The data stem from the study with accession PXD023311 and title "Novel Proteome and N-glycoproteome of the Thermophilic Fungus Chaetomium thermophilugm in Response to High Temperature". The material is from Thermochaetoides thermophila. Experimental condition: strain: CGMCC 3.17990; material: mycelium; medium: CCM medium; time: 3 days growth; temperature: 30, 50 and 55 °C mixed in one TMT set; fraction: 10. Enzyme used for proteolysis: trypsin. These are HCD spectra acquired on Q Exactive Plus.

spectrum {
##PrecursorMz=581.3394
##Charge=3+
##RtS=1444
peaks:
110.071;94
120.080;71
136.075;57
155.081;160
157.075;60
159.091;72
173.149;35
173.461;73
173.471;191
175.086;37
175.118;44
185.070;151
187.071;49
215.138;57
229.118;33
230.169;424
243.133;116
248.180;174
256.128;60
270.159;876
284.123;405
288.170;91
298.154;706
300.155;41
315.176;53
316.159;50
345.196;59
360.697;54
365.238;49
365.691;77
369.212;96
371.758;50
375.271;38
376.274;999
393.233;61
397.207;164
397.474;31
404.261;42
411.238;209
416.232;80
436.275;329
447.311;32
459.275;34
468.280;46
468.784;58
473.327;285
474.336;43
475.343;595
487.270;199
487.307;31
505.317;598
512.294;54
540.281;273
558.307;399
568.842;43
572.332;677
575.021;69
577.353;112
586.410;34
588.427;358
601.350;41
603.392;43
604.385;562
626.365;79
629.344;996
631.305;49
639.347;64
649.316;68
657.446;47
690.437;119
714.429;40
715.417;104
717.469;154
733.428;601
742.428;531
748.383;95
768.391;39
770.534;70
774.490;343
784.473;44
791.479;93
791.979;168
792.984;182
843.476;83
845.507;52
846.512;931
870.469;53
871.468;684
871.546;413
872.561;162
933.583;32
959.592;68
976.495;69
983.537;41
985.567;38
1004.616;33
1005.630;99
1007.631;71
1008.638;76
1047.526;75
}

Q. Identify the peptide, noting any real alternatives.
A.
1. [TMT6plex]-DAAAALEPGELVK[TMT6plex] (99%)

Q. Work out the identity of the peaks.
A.
y1	376.274
y2	475.343
y3	588.427
y4	717.469
y5	774.490
y6	871.546
y6^2	436.275
b1	345.196
b2	416.232
b3	487.270
b4	558.307
b5	629.344
b6	742.428
b7	871.468
a3	459.275
a5	601.350
a6	714.429
a7	843.476
EPG internal	284.123
GEL internal	300.155
LEPG internal	397.207
intact tag	230.169

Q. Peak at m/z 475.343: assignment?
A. You are looking at y2 at m/z 475.343, which corresponds to the last 2 residues (VK), charge 1+.

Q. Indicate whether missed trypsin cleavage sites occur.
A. No site was missed.